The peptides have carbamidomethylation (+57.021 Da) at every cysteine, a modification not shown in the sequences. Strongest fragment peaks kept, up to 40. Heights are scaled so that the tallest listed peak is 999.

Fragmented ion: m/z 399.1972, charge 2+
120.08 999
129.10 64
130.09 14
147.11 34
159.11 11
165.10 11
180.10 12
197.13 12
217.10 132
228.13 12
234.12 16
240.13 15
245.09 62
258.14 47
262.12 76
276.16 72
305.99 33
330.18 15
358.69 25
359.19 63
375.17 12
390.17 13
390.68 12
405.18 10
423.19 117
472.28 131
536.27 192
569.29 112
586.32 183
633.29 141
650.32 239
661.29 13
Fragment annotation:
- 120.08: imm(F)
- 129.10: y1-H2O+
- 130.09: y1-NH3+
- 147.11: y1+
- 228.13: NL internal
- 234.12: a2+
- 245.09: b2-NH3+
- 258.14: y2-H2O+
- 262.12: b2+
- 276.16: y2+
- 359.19: y3-CH4SO+
- 375.17: NLM(+15.99) internal
- 390.17: LM(+15.99)E internal
- 390.68: precursor-NH3++
- 405.18: y3-H2O+
- 423.19: y3+
- 472.28: y4-CH4SO+
- 536.27: y4+
- 586.32: y5-CH4SO+
- 633.29: y5-NH3+
- 650.32: y5+
Best candidate: FNLM(+15.99)EK
Estimated confidence: very high, 99%
Runners-up: -
Mods: oxidation on M4 | Theoretical neutral mass: 796.3789 Da | Precursor error: +1.2 ppm | Bond coverage: 5 of 5

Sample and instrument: organism=Homo sapiens. Fragmentation mode: HCD.